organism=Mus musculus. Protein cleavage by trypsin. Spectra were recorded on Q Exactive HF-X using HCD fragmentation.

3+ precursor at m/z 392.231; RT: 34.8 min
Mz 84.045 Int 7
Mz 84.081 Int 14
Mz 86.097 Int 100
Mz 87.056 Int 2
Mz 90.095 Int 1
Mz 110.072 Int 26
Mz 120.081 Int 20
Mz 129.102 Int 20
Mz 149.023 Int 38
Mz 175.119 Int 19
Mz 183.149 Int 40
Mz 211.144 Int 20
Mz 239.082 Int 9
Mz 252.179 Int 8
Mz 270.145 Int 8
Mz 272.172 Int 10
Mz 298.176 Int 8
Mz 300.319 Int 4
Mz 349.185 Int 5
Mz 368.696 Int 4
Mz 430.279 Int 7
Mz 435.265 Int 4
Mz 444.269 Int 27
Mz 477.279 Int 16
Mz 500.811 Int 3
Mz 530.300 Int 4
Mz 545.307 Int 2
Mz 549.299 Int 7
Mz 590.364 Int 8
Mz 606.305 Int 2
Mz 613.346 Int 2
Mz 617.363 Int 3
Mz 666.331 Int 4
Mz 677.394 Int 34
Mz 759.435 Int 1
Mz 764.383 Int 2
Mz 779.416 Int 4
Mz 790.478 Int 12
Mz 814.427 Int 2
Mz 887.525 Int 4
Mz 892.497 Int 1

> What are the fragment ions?
84.081: imm. K-NH3; 86.097: imm. L/I; 129.102: y(1)-H2O; 183.149: internal-LP-CO; 211.144: internal-LP; 270.145: b(3)-H2O; 298.176: internal-SLP; 435.265: y(8)-H2O(2+); 444.269: y(8)(2+); 477.279: y(4); 500.811: y(9)(2+); 590.364: y(5); 677.394: y(6); 790.478: y(7); 887.525: y(8)

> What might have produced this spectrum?
SSLPLSISSRK (confidence 99%)

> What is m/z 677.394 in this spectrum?
The ion y(6) accounts for m/z 677.394: the last 6 residues (SISSRK), charge 1+.